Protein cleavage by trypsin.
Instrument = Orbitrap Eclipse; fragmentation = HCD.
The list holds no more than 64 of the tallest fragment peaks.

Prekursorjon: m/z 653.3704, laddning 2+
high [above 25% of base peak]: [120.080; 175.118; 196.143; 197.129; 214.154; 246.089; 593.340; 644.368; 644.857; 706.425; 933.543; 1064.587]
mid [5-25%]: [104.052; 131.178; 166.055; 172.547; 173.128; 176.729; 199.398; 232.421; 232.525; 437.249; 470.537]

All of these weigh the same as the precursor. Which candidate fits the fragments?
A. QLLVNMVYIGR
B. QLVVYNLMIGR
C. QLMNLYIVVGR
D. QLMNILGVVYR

D, peptide QLMNILGVVYR.

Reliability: near certain
Annotated peaks: 104.05 immonium M | 175.12 y1 | 214.15 a2 | 246.09 internal MN | 437.25 y3 | 593.34 y5 | 644.37 parent-H2O 2+ | 644.86 parent-NH3 2+ | 706.43 y6 | 933.54 y8 | 1064.59 y9